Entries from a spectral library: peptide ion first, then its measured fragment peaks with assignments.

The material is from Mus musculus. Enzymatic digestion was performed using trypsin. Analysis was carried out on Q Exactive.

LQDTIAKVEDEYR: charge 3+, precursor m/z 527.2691
129.102(100)
131.118(89)
810.361(87) (y6)
185.128(83) (int(IA))
612.388(78)
1009.494(61) (y8)
753.406(60) (b7-NH3)
157.133(59) (int(IA-CO))
711.293(56) (y5)
938.455(50) (y7)
242.149(49) (b2)
216.134(49)
338.181(45) (y2)
377.207(41) (b7-NH3 2+)
725.347(38) (y12-NH3 2+)
200.139(33) (int(AK))
669.831(32) (y11 2+)
312.155(32) (int(DTI-H2O))
175.118(31) (y1)
225.123(29) (b2-NH3)
235.119(29)
467.224(28) (y3)
147.113(27)
505.253(26) (y8 2+)
201.087(23)
110.072(22)
582.249(21) (y4)
720.418(21)
120.081(21)
469.732(21) (y7 2+)
880.441(20)
217.080(20) (int(DT))
330.165(20) (int(DTI))
342.156(19)
101.071(18) (Imm-Q)
136.075(18) (Imm-Y)
519.302(18)
187.144(17)
328.681(17)
244.093(16) (int(QD))
130.087(15)
208.096(15)
171.112(15)
656.355(15)
420.228(15)
143.118(14)
733.857(13) (y12 2+)
544.345(13)
307.143(13)
117.066(13)
334.187(12)
724.856(12) (y12-H2O 2+)
993.530(12)
296.161(12)
401.202(11) (int(DTIA))
740.435(11)
413.201(11)
173.092(10)
141.065(10)
561.791(10) (y9 2+)
159.076(10)
183.149(10)
667.840(10)
441.197(10) (b4-NH3)
Assignment confidence: 0.99

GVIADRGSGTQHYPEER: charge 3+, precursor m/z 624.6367
530.257(100) (y4)
110.072(96) (Imm-H)
129.102(92) (a2)
1042.525(49) (b11)
693.320(46) (y5)
858.407(36) (y15 2+)
304.161(32) (y2)
244.166(31)
175.119(30) (y1)
801.866(29) (y14 2+)
590.300(28) (b12 2+)
830.377(24) (y6)
576.301(21)
136.076(16) (Imm-Y)
415.692(15) (y6 2+)
571.774(14)
101.072(13) (Imm-Q)
157.097(13) (b2)
1069.486(13)
572.266(13)
618.968(12) (prec-NH3 3+)
147.113(12)
1014.537(11) (a11)
535.245(11)
657.831(10)
914.465(10) (b10)
584.303(9)
849.898(9) (y15-NH3 2+)
672.328(9) (b13 2+ isotope)
671.829(8) (b13 2+)
588.734(8)
301.129(7) (int(HY))
226.155(7)
273.134(7) (int(HY-CO))
793.356(7) (y14-NH3 2+)
133.043(7)
239.094(7)
243.145(6)
896.456(6) (b10-H2O)
813.425(6) (b9)
102.055(6) (Imm-E)
130.086(4)
784.867(4) (b15 2+)
708.829(4) (y12 2+)
270.181(4) (b3)
636.269(4)
581.305(4)
512.251(4) (y4-H2O)
471.212(4) (y7-NH3 2+)
573.278(4)
771.353(4)
566.934(4)
567.277(4)
478.202(3)
849.395(3) (b16 2+)
568.293(3)
213.883(3)
582.287(3)
472.891(3)
826.322(3)
695.316(3)
1179.570(3)
607.279(3)
581.791(3)
Assignment confidence: 0.99

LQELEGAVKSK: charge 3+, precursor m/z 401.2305
129.102(100) (y1-H2O)
690.334(84)
619.297(81)
589.367(56) (y6)
215.139(54)
131.118(53)
234.145(45) (y2)
242.150(38) (b2)
718.414(36) (y7)
157.133(36)
175.119(34)
102.055(32) (Imm-E)
362.240(31) (y3)
536.292(28) (y10-NH3 2+)
147.113(28) (y1)
197.128(28)
225.123(27) (b2-NH3)
120.081(25)
130.087(24) (y1-NH3)
371.192(23) (b3)
185.127(22)
110.071(21)
700.398(20) (y7-H2O)
461.307(20) (y4)
586.328(20)
687.378(20)
185.165(19)
535.796(19) (y10-H2O 2+)
449.192(19)
243.134(18)
471.763(17) (y9-H2O 2+)
449.729(17)
212.640(16)
350.702(15) (y7-H2O 2+)
258.109(14) (int(EGA))
351.208(14)
354.166(14) (b3-NH3)
228.171(13)
143.118(12)
101.071(12) (Imm-Q)
240.098(7) (int(EGA-H2O))
187.144(7)
237.134(7)
208.097(7)
216.136(7) (y2-H2O)
133.043(6)
482.225(6)
831.489(6) (y8)
573.300(6)
230.113(6)
311.170(6)
450.237(6)
308.172(6)
499.294(5)
129.066(5)
199.182(5)
189.086(5)
171.113(5)
379.210(5)
329.181(5)
344.229(5) (y3-H2O)
133.086(5)
305.180(4)
336.158(4)
Assignment confidence: 0.99

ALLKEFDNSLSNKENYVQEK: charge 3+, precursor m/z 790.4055
129.102(100) (y1-H2O)
185.128(46) (b2)
157.133(40) (a2)
147.113(30) (y1)
136.076(30) (Imm-Y)
972.453(20) (y16 2+)
242.186(19) (int(LK))
143.118(19)
1036.500(19) (y17 2+)
909.434(17) (y7)
258.144(17) (y2-H2O)
299.171(16)
1238.599(16) (y10)
276.154(15) (y2)
387.187(15) (y3-NH3)
404.213(14) (y3)
908.440(14) (y15 2+ isotope)
130.086(13) (y1-NH3)
242.149(13)
178.053(12)
386.203(11) (y3-H2O)
101.071(11) (Imm-Q)
780.392(10) (y6)
907.930(10) (y15 2+)
503.284(10) (y4)
1018.518(10) (b9)
240.134(9)
356.193(9)
120.081(9) (Imm-F)
131.118(9)
848.502(9)
963.447(8) (y16-H2O 2+)
298.212(8) (b3)
691.336(8) (y17 3+)
834.403(8) (y14 2+)
555.348(8) (b5)
817.440(8) (b7)
1093.048(8) (y18 2+)
175.119(7)
729.032(7) (y18 3+)
102.055(7) (Imm-E)
784.730(6) (prec-NH3 3+)
226.118(6)
776.880(6) (y13 2+)
666.349(6) (y5)
258.109(6) (int(QE))
852.430(6) (b15 2+)
782.418(6)
785.053(6)
891.418(6) (y7-H2O)
169.097(6)
1151.580(6) (y9)
173.129(5)
214.119(5)
685.657(5)
225.122(5)
186.125(5)
260.196(5)
110.071(5)
141.102(5)
188.139(5)
519.268(5) (y8 2+)
183.149(5)
186.087(4)
Assignment confidence: 0.99

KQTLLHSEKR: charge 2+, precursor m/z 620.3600
983.561(100) (y8)
129.102(89)
656.348(63) (y5)
303.213(55) (y2)
769.429(45) (y6)
175.119(38) (y1)
110.071(31) (Imm-H)
611.850(31) (prec-NH3 2+)
1111.624(30) (y9)
882.517(28) (y7)
519.287(27) (y4)
611.360(27) (prec-H2O 2+)
547.807(25) (y9-NH3 2+)
240.133(25) (b2-NH3)
239.150(24) (b2-H2O)
257.160(23) (b2)
547.309(22) (y9-H2O 2+)
603.342(19)
222.123(18)
212.011(18)
556.314(15) (y9 2+)
101.071(14) (Imm-Q)
492.285(12) (y8 2+)
538.798(12)
584.382(11) (b5)
1094.597(10) (y9-NH3)
205.097(9)
602.845(6)
328.677(5) (y5 2+)
101.107(5) (a1)
721.430(5) (b6)
146.129(5)
483.280(5) (y8-H2O 2+)
530.214(5)
358.208(4) (b3)
937.507(4) (b8)
938.531(4)
432.257(4) (y3)
343.197(4) (int(QTL))
129.066(4)
127.039(4)
1065.596(4) (b9)
1093.601(4) (y9-H2O)
381.798(4)
256.129(3)
185.128(3)
425.735(3)
441.763(3) (y7 2+)
212.140(3)
230.113(3) (int(QT))
147.113(3)
195.111(3)
115.087(3)
Assignment confidence: 0.99